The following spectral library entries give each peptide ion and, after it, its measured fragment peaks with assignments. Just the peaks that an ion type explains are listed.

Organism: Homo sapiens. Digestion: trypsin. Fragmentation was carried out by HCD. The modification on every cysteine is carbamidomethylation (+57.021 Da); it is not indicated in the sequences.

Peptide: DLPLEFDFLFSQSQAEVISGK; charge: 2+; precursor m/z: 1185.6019
```text
1. 129.103|10 (y1-H2O)
2. 183.149|33 (internal-LP-CO)
3. 201.124|12 (a2)
4. 204.135|25 (y2)
5. 211.144|35 (internal-LP)
6. 229.119|12 (b2)
7. 291.167|99 (y3)
8. 326.172|29 (b3)
9. 340.187|95 (internal-PLE)
10. 404.251|63 (y4)
11. 439.255|11 (b4)
12. 487.257|37 (internal-PLEF)
13. 503.319|29 (y5)
14. 568.299|21 (b5)
15. 602.284|75 (internal-PLEFD)
16. 632.363|27 (y6)
17. 703.404|22 (y7)
18. 715.368|13 (b6)
19. 749.351|21 (internal-PLEFDF)
20. 831.452|13 (y8)
21. 918.492|42 (y9)
22. 977.465|28 (b8)
23. 1046.549|22 (y10)
24. 1062.550|11 (a9)
25. 1071.545|22 (y19^2+)
26. 1090.546|22 (b9)
27. 1133.582|100 (y11)
28. 1280.653|92 (y12)
29. 1393.738|44 (y13)
30. 1540.799|28 (y14)
31. 1655.846|30 (y15)
32. 1802.915|24 (y16)
```
Confidence: high, 99%

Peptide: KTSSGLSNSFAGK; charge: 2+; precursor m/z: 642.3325
```text
1. 101.108|3 (a1)
2. 120.081|8 (immonium F)
3. 129.102|100 (y1-H2O)
4. 130.086|10 (y1-NH3)
5. 147.113|19 (y1)
6. 186.123|3 (y2-H2O)
7. 204.134|23 (y2)
8. 230.150|8 (b2)
9. 275.170|10 (y3)
10. 509.265|6 (y5)
11. 633.325|15 (p-H2O^2+)
12. 710.345|7 (y7)
13. 823.423|4 (y8)
14. 880.451|8 (y9)
15. 967.477|7 (y10)
16. 1054.510|19 (y11)
17. 1138.545|4 (y12-NH3)
18. 1155.548|13 (y12)
```
Confidence: high, 99%